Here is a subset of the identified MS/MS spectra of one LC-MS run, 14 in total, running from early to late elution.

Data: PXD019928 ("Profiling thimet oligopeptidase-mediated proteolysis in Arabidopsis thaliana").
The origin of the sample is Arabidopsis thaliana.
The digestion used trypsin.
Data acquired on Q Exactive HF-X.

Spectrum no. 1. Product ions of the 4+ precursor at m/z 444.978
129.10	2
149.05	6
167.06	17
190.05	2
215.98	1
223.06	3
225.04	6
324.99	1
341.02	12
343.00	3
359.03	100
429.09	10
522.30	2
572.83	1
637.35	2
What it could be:
#1 (+42.01)-M(+15.99)DAKETSATDLKRPR [fairly confident, 90%]
Formula: C72H125N23O27S | Calculated monoisotopic mass: 1775.8836 Da | Cleavages seen: 4 of 14 | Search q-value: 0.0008
What each peak is:
129.10	2	?
149.05	6	?
167.06	17	?
190.05	2	b1
215.98	1	?
223.06	3	?
225.04	6	?
324.99	1	?
341.02	12	?
343.00	3	?
359.03	100	?
429.09	10	?
522.30	2	y9^2
572.83	1	y10^2
637.35	2	y11^2

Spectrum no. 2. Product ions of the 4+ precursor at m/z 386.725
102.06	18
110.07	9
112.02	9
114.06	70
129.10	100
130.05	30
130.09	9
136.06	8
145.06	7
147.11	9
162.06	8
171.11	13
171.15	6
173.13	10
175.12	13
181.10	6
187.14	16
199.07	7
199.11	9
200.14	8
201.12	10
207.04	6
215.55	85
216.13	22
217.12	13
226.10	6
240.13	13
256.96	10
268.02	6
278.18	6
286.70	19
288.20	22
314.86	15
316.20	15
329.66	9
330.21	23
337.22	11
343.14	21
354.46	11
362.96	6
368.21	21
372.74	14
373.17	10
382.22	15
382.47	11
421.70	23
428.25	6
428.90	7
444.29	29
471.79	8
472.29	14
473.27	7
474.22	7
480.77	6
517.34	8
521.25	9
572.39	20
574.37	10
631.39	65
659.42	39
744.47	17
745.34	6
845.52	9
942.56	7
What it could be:
#1 (+42.01)-SSKEKPTLGGTRIK [confident, 99%]
Formula: C66H118N20O22 | Calculated monoisotopic mass: 1542.8730 Da | Cleavages seen: 10 of 13 | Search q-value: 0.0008
What each peak is:
102.06	18	a1
110.07	9	?
112.02	9	?
114.06	70	?
129.10	100	y1-H2O
130.05	30	b1
130.09	9	y1-NH3
136.06	8	?
145.06	7	?
147.11	9	y1
162.06	8	?
171.11	13	?
171.15	6	?
173.13	10	?
175.12	13	?
181.10	6	?
187.14	16	?
199.07	7	b2-H2O
199.11	9	?
200.14	8	y3-NH3^2
201.12	10	?
207.04	6	?
215.55	85	?
216.13	22	?
217.12	13	?
226.10	6	?
240.13	13	?
256.96	10	?
268.02	6	?
278.18	6	?
286.70	19	?
288.20	22	?
314.86	15	y9^3
316.20	15	y6^2
329.66	9	?
330.21	23	?
337.22	11	?
343.14	21	?
354.46	11	y13^4
362.96	6	?
368.21	21	?
372.74	14	y7^2
373.17	10	?
382.22	15	precursor-H2O^4
382.47	11	precursor-NH3^4
421.70	23	?
428.25	6	?
428.90	7	b12^3
444.29	29	?
471.79	8	y9^2
472.29	14	y13^3
473.27	7	int(SKEK)
474.22	7	b4
480.77	6	?
517.34	8	y4
521.25	9	?
572.39	20	?
574.37	10	y5
631.39	65	y6
659.42	39	?
744.47	17	y7
745.34	6	?
845.52	9	y8
942.56	7	?

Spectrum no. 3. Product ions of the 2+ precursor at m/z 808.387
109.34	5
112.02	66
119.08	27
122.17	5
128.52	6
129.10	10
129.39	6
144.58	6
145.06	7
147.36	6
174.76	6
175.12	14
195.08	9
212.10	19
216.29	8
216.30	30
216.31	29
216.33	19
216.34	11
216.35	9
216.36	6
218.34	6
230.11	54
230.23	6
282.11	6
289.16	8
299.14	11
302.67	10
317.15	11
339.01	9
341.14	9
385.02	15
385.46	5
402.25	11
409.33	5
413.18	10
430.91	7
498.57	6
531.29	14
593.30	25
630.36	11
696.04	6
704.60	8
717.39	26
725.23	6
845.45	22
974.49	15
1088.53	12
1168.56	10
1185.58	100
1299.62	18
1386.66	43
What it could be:
#1 TQSNPNEQSVELNR [confident, 99%]
Formula: C64H106N22O27 | Calculated monoisotopic mass: 1614.7598 Da | Cleavages seen: 12 of 13 | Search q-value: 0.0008
What each peak is:
109.34	5	?
112.02	66	?
119.08	27	?
122.17	5	?
128.52	6	?
129.10	10	?
129.39	6	?
144.58	6	?
145.06	7	?
147.36	6	?
174.76	6	?
175.12	14	y1
195.08	9	?
212.10	19	b2-H2O
216.29	8	?
216.30	30	?
216.31	29	?
216.33	19	?
216.34	11	?
216.35	9	?
216.36	6	?
218.34	6	?
230.11	54	b2
230.23	6	?
282.11	6	?
289.16	8	y2
299.14	11	b3-H2O
302.67	10	?
317.15	11	b3
339.01	9	?
341.14	9	int(PNE)
385.02	15	?
385.46	5	?
402.25	11	y3
409.33	5	?
413.18	10	b4-H2O
430.91	7	?
498.57	6	?
531.29	14	y4
593.30	25	y10^2
630.36	11	y5
696.04	6	?
704.60	8	?
717.39	26	y6
725.23	6	?
845.45	22	y7
974.49	15	y8
1088.53	12	y9
1168.56	10	y10-NH3
1185.58	100	y10
1299.62	18	y11
1386.66	43	y12

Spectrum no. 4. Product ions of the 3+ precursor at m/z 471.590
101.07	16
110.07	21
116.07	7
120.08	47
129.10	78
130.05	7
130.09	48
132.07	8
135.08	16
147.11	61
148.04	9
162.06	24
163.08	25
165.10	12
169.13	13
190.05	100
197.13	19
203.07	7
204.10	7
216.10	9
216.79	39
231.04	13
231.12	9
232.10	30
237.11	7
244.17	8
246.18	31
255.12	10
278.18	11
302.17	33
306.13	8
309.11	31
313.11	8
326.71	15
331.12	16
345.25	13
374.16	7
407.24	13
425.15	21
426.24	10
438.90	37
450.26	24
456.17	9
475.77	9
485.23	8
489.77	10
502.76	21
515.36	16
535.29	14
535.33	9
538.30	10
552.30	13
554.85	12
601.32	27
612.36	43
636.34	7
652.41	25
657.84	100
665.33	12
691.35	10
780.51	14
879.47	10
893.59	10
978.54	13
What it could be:
#1 (+42.01)-M(+15.99)DSQIKHAVVVK [confident, 99%]
Formula: C61H105N17O19S | Calculated monoisotopic mass: 1411.7493 Da | Cleavages seen: 10 of 11 | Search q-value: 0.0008
What each peak is:
101.07	16	imm. Q
110.07	21	imm. H
116.07	7	?
120.08	47	?
129.10	78	y1-H2O
130.05	7	?
130.09	48	y1-NH3
132.07	8	?
135.08	16	?
147.11	61	y1
148.04	9	?
162.06	24	a1
163.08	25	?
165.10	12	?
169.13	13	?
190.05	100	b1
197.13	19	?
203.07	7	?
204.10	7	?
216.10	9	?
216.79	39	?
231.04	13	?
231.12	9	?
232.10	30	?
237.11	7	?
244.17	8	?
246.18	31	y2
255.12	10	?
278.18	11	?
302.17	33	?
306.13	8	?
309.11	31	?
313.11	8	int(DSQ-H2O)
326.71	15	y6^2
331.12	16	int(DSQ)
345.25	13	y3
374.16	7	?
407.24	13	int(HAVV)
425.15	21	?
426.24	10	?
438.90	37	?
450.26	24	precursor-CH4SO^3
456.17	9	b4-CH4SO
475.77	9	?
485.23	8	b8^2
489.77	10	?
502.76	21	?
515.36	16	y5
535.29	14	?
535.33	9	?
538.30	10	?
552.30	13	?
554.85	12	y10^2
601.32	27	?
612.36	43	y11^2
636.34	7	?
652.41	25	y6
657.84	100	?
665.33	12	?
691.35	10	?
780.51	14	y7
879.47	10	?
893.59	10	y8
978.54	13	?

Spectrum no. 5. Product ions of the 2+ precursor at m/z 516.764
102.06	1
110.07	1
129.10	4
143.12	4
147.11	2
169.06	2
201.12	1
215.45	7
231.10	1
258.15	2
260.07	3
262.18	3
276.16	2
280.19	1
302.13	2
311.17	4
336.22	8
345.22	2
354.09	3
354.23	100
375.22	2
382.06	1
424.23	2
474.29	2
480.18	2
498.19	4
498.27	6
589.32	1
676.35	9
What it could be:
#1 ENSDLVVEK [fairly confident, 90%]
Formula: C43H73N11O18 | Calculated monoisotopic mass: 1031.5135 Da | Cleavages seen: 4 of 8 | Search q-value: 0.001
What each peak is:
102.06	1	a1
110.07	1	?
129.10	4	y1-H2O
143.12	4	?
147.11	2	y1
169.06	2	?
201.12	1	?
215.45	7	?
231.10	1	?
258.15	2	y2-H2O
260.07	3	?
262.18	3	?
276.16	2	y2
280.19	1	?
302.13	2	?
311.17	4	?
336.22	8	?
345.22	2	?
354.09	3	?
354.23	100	?
375.22	2	y3
382.06	1	?
424.23	2	?
474.29	2	y4
480.18	2	?
498.19	4	?
498.27	6	?
589.32	1	?
676.35	9	?

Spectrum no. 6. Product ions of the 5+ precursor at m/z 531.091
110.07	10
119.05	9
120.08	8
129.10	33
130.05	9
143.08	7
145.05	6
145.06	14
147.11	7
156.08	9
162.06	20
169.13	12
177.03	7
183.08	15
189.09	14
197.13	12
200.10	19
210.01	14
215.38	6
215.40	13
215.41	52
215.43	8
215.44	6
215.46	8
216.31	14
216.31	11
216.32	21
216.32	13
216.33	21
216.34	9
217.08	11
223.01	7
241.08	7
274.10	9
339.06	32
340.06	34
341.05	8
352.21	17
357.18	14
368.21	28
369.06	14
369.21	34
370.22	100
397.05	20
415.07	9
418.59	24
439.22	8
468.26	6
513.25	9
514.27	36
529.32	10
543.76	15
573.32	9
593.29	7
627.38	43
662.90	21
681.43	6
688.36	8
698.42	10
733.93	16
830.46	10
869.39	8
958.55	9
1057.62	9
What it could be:
#1 AQEEVQKSADVAAAPVVKEKPITDK [fairly confident, 90%]
Formula: C115H195N31O40 | Calculated monoisotopic mass: 2650.4178 Da | Cleavages seen: 11 of 24 | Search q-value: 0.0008
What each peak is:
110.07	10	?
119.05	9	?
120.08	8	?
129.10	33	y1-H2O
130.05	9	?
143.08	7	?
145.05	6	?
145.06	14	?
147.11	7	y1
156.08	9	?
162.06	20	?
169.13	12	?
177.03	7	?
183.08	15	b2-NH3
189.09	14	?
197.13	12	?
200.10	19	b2
210.01	14	?
215.38	6	?
215.40	13	?
215.41	52	?
215.43	8	?
215.44	6	?
215.46	8	?
216.31	14	?
216.31	11	?
216.32	21	?
216.32	13	?
216.33	21	?
216.34	9	?
217.08	11	?
223.01	7	?
241.08	7	?
274.10	9	int(SAD)
339.06	32	?
340.06	34	?
341.05	8	?
352.21	17	?
357.18	14	?
368.21	28	?
369.06	14	?
369.21	34	?
370.22	100	?
397.05	20	?
415.07	9	?
418.59	24	y11^3
439.22	8	?
468.26	6	?
513.25	9	?
514.27	36	?
529.32	10	y9^2
543.76	15	b10^2
573.32	9	y5
593.29	7	b11^2
627.38	43	y11^2
662.90	21	y12^2
681.43	6	int(PVVKEK)
688.36	8	?
698.42	10	y13^2
733.93	16	y14^2
830.46	10	y7
869.39	8	?
958.55	9	y8
1057.62	9	y9

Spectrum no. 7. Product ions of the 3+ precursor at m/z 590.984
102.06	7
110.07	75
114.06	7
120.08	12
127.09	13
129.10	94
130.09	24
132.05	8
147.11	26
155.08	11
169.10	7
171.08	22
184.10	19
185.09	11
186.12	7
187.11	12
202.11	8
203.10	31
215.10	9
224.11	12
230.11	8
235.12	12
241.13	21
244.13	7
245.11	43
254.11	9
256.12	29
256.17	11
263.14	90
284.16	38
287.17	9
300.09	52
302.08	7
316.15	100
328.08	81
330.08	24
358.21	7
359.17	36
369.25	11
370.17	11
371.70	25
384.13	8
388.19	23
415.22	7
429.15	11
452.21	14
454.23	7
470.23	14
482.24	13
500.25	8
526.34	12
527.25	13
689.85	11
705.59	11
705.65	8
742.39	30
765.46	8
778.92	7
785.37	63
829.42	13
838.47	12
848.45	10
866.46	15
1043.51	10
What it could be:
#1 (+42.01)-ATGKTVKDVSPHDFVK [fairly confident, 90%]
Formula: C79H127N21O25 | Calculated monoisotopic mass: 1769.9312 Da | Cleavages seen: 7 of 15 | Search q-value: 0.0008
What each peak is:
102.06	7	?
110.07	75	imm. H
114.06	7	b1
120.08	12	imm. F
127.09	13	?
129.10	94	y1-H2O
130.09	24	y1-NH3
132.05	8	?
147.11	26	y1
155.08	11	?
169.10	7	?
171.08	22	?
184.10	19	?
185.09	11	?
186.12	7	?
187.11	12	a2
202.11	8	?
203.10	31	?
215.10	9	b2
224.11	12	?
230.11	8	?
235.12	12	?
241.13	21	?
244.13	7	a3
245.11	43	?
254.11	9	b3-H2O
256.12	29	?
256.17	11	?
263.14	90	?
284.16	38	int(VSP)
287.17	9	int(TGK)
300.09	52	?
302.08	7	?
316.15	100	?
328.08	81	?
330.08	24	?
358.21	7	?
359.17	36	?
369.25	11	?
370.17	11	?
371.70	25	y6^2
384.13	8	?
388.19	23	?
415.22	7	y7^2
429.15	11	?
452.21	14	?
454.23	7	?
470.23	14	?
482.24	13	?
500.25	8	?
526.34	12	?
527.25	13	?
689.85	11	b13^2
705.59	11	?
705.65	8	?
742.39	30	y6
765.46	8	?
778.92	7	y14^2
785.37	63	?
829.42	13	y7
838.47	12	?
848.45	10	?
866.46	15	?
1043.51	10	y9

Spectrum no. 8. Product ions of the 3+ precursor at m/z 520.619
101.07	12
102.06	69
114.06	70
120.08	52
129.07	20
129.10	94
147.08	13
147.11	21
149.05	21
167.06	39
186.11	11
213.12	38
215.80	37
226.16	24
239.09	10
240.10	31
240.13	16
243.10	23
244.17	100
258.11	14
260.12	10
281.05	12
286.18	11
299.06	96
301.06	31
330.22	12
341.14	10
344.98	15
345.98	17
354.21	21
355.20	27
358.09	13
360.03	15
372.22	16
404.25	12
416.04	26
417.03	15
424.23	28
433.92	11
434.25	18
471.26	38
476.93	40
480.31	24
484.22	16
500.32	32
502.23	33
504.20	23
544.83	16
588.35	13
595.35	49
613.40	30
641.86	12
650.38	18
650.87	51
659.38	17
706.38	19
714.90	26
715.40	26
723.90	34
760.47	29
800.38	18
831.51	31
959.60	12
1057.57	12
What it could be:
#1 (+42.01)-AEQTEKAFLKQPK [confident, 99%]
Formula: C70H114N18O22 | Calculated monoisotopic mass: 1558.8355 Da | Cleavages seen: 12 of 12 | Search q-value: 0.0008
What each peak is:
101.07	12	imm. Q
102.06	69	imm. E
114.06	70	b1
120.08	52	imm. F
129.07	20	?
129.10	94	y1-H2O
147.08	13	?
147.11	21	y1
149.05	21	?
167.06	39	?
186.11	11	?
213.12	38	?
215.80	37	?
226.16	24	y2-H2O
239.09	10	?
240.10	31	int(EQ-H2O)
240.13	16	?
243.10	23	b2
244.17	100	y2
258.11	14	int(EQ)
260.12	10	?
281.05	12	?
286.18	11	?
299.06	96	?
301.06	31	?
330.22	12	?
341.14	10	?
344.98	15	?
345.98	17	?
354.21	21	y3-H2O
355.20	27	y3-NH3
358.09	13	?
360.03	15	?
372.22	16	y3
404.25	12	?
416.04	26	?
417.03	15	?
424.23	28	?
433.92	11	?
434.25	18	?
471.26	38	?
476.93	40	?
480.31	24	y8^2
484.22	16	?
500.32	32	y4
502.23	33	?
504.20	23	?
544.83	16	y9^2
588.35	13	?
595.35	49	y10^2
613.40	30	y5
641.86	12	?
650.38	18	y11-H2O^2
650.87	51	y11-NH3^2
659.38	17	y11^2
706.38	19	?
714.90	26	y12-H2O^2
715.40	26	y12-H2O^2 M+1
723.90	34	y12^2
760.47	29	y6
800.38	18	b7
831.51	31	y7
959.60	12	y8
1057.57	12	?

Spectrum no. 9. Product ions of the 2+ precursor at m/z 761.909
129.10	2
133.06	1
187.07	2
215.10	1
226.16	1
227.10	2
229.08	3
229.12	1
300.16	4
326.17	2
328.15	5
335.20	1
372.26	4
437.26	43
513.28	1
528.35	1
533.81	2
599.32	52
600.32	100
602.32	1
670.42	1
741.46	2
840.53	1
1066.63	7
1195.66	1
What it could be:
#1 (+42.01)-ADVEPEVAAAGVPKK [fairly confident, 90%]
Formula: C67H111N17O23 | Calculated monoisotopic mass: 1521.8039 Da | Cleavages seen: 8 of 14 | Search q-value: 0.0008
What each peak is:
129.10	2	y1-H2O
133.06	1	?
187.07	2	?
215.10	1	?
226.16	1	?
227.10	2	?
229.08	3	b2
229.12	1	?
300.16	4	a3
326.17	2	?
328.15	5	b3
335.20	1	?
372.26	4	y3
437.26	43	?
513.28	1	?
528.35	1	y5
533.81	2	y11^2
599.32	52	?
600.32	100	?
602.32	1	?
670.42	1	y7
741.46	2	y8
840.53	1	y9
1066.63	7	y11
1195.66	1	y12

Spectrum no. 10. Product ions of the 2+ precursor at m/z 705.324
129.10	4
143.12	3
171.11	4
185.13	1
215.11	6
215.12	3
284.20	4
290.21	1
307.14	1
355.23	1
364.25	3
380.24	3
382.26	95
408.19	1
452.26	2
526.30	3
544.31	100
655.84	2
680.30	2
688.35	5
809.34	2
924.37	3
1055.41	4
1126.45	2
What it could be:
#1 GILAMDESNATCGK [fairly confident, 90%]
What each peak is:
129.10	4	y1-H2O
143.12	3	a2
171.11	4	b2
185.13	1	?
215.11	6	?
215.12	3	?
284.20	4	b3
290.21	1	?
307.14	1	y3
355.23	1	b4
364.25	3	?
380.24	3	?
382.26	95	?
408.19	1	y4
452.26	2	?
526.30	3	?
544.31	100	?
655.84	2	?
680.30	2	y7
688.35	5	?
809.34	2	y8
924.37	3	y9
1055.41	4	y10
1126.45	2	y11

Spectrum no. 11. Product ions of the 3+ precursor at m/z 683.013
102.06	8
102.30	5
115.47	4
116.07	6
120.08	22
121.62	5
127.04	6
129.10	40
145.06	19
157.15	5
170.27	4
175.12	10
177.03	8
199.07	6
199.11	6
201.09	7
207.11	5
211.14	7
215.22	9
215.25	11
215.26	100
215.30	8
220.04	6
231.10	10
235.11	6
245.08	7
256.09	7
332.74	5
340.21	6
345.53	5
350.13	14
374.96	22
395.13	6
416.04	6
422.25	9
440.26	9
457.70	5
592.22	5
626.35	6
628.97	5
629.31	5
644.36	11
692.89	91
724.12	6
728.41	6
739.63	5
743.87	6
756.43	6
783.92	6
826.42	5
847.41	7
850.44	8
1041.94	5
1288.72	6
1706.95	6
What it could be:
#1 (+42.01)-ASFDEAPPGNAKAGEKIFR [fairly confident, 90%]
Formula: C91H139N25O29 | Calculated monoisotopic mass: 2046.0171 Da | Cleavages seen: 6 of 18 | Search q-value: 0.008
What each peak is:
102.06	8	imm. E
102.30	5	?
115.47	4	?
116.07	6	?
120.08	22	imm. F
121.62	5	?
127.04	6	?
129.10	40	?
145.06	19	?
157.15	5	?
170.27	4	?
175.12	10	y1
177.03	8	?
199.07	6	?
199.11	6	?
201.09	7	b2
207.11	5	?
211.14	7	?
215.22	9	?
215.25	11	?
215.26	100	?
215.30	8	?
220.04	6	?
231.10	10	?
235.11	6	?
245.08	7	?
256.09	7	?
332.74	5	?
340.21	6	?
345.53	5	?
350.13	14	int(SFD)
374.96	22	?
395.13	6	?
416.04	6	?
422.25	9	?
440.26	9	?
457.70	5	?
592.22	5	b5
626.35	6	?
628.97	5	?
629.31	5	?
644.36	11	y12^2
692.89	91	y13^2
724.12	6	?
728.41	6	y14^2
739.63	5	?
743.87	6	?
756.43	6	?
783.92	6	y15-H2O^2
826.42	5	?
847.41	7	?
850.44	8	y16^2
1041.94	5	?
1288.72	6	?
1706.95	6	?

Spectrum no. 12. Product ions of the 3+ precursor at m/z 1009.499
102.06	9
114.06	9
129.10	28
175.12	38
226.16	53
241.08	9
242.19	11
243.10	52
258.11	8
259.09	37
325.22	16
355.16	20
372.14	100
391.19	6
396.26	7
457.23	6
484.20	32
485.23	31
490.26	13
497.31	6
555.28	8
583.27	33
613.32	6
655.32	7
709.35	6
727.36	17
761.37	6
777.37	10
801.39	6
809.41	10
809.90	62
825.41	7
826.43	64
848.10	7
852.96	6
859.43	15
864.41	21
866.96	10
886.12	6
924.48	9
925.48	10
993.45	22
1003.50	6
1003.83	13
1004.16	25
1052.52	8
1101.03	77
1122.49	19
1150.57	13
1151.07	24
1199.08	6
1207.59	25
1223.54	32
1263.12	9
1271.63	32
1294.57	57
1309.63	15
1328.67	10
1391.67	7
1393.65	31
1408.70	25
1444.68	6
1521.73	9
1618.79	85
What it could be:
#1 (+42.01)-AEEIKNVPEQEVPKVATEESSAEVTDR [confident, 99%]
Formula: C127H208N34O51 | Calculated monoisotopic mass: 3025.4728 Da | Cleavages seen: 21 of 26 | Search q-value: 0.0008
What each peak is:
102.06	9	imm. E
114.06	9	b1
129.10	28	?
175.12	38	y1
226.16	53	int(PK)
241.08	9	int(EE-H2O)
242.19	11	int(IK)
243.10	52	b2
258.11	8	int(EQ)
259.09	37	int(EE)
325.22	16	int(VPK)
355.16	20	int(PEQ)
372.14	100	b3
391.19	6	y3
396.26	7	int(PKVA)
457.23	6	a4
484.20	32	int(PEQE)
485.23	31	b4
490.26	13	y4
497.31	6	int(PKVAT)
555.28	8	?
583.27	33	int(PEQEV)
613.32	6	b5
655.32	7	b11^2
709.35	6	b6-H2O
727.36	17	b6
761.37	6	y14^2
777.37	10	y7
801.39	6	?
809.41	10	b7-NH3
809.90	62	y15^2
825.41	7	?
826.43	64	b7
848.10	7	?
852.96	6	?
859.43	15	y16^2
864.41	21	y8
866.96	10	b15^2
886.12	6	?
924.48	9	?
925.48	10	?
993.45	22	y9
1003.50	6	precursor-H2O^3
1003.83	13	precursor-NH3^3
1004.16	25	precursor-NH3^3 M+1
1052.52	8	b9
1101.03	77	y20^2
1122.49	19	y10
1150.57	13	y21^2
1151.07	24	y21^2 M+1
1199.08	6	y22-NH3^2
1207.59	25	y22^2
1223.54	32	y11
1263.12	9	y23-NH3^2
1271.63	32	y23^2
1294.57	57	y12
1309.63	15	b11
1328.67	10	?
1391.67	7	b12-NH3
1393.65	31	y13
1408.70	25	b12
1444.68	6	?
1521.73	9	y14
1618.79	85	y15

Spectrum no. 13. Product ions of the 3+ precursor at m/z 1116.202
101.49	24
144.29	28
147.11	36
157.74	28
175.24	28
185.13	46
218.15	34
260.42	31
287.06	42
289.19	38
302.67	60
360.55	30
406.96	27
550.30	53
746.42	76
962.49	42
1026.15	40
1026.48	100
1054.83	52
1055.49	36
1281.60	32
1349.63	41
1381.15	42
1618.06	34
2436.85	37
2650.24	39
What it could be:
#1 LASPAFSEASKKAQEAM(+15.99)QSSGFDSEPVFNAAK [fairly confident, 90%]
Formula: C145H224N38O51S | Calculated monoisotopic mass: 3345.5823 Da | Cleavages seen: 9 of 31 | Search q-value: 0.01
What each peak is:
101.49	24	?
144.29	28	?
147.11	36	y1
157.74	28	?
175.24	28	?
185.13	46	b2
218.15	34	y2
260.42	31	?
287.06	42	?
289.19	38	y3
302.67	60	?
360.55	30	?
406.96	27	?
550.30	53	y5
746.42	76	y7
962.49	42	y9
1026.15	40	?
1026.48	100	?
1054.83	52	y30^3
1055.49	36	?
1281.60	32	y12
1349.63	41	b26^2
1381.15	42	?
1618.06	34	?
2436.85	37	?
2650.24	39	?

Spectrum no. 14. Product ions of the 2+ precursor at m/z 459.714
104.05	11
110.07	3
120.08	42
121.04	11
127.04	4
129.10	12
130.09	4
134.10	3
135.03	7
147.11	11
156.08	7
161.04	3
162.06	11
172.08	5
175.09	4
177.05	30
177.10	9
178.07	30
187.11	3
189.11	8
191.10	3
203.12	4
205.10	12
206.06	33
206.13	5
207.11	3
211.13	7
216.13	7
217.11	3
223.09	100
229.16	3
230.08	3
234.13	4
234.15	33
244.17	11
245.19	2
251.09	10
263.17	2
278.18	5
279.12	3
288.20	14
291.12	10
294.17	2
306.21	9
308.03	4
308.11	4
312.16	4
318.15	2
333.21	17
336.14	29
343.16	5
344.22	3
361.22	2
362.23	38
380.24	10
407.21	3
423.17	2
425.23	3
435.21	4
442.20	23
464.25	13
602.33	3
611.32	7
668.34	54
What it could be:
#1 CFGFMVSK [fairly confident, 90%]
What each peak is:
104.05	11	imm. M
110.07	3	?
120.08	42	imm. F
121.04	11	?
127.04	4	?
129.10	12	y1-H2O
130.09	4	y1-NH3
134.10	3	?
135.03	7	?
147.11	11	y1
156.08	7	?
161.04	3	?
162.06	11	?
172.08	5	?
175.09	4	?
177.05	30	?
177.10	9	int(FG-CO)
178.07	30	?
187.11	3	int(VS)
189.11	8	?
191.10	3	?
203.12	4	?
205.10	12	int(FG)
206.06	33	?
206.13	5	?
207.11	3	?
211.13	7	?
216.13	7	y2-H2O
217.11	3	?
223.09	100	a2
229.16	3	?
230.08	3	?
234.13	4	?
234.15	33	y2
244.17	11	?
245.19	2	?
251.09	10	b2
263.17	2	?
278.18	5	?
279.12	3	int(FM)
288.20	14	?
291.12	10	?
294.17	2	?
306.21	9	?
308.03	4	?
308.11	4	b3
312.16	4	?
318.15	2	int(MVS)
333.21	17	y3
336.14	29	int(GFM)
343.16	5	?
344.22	3	?
361.22	2	?
362.23	38	?
380.24	10	?
407.21	3	?
423.17	2	?
425.23	3	?
435.21	4	int(GFMV)
442.20	23	?
464.25	13	y4
602.33	3	?
611.32	7	y5
668.34	54	y6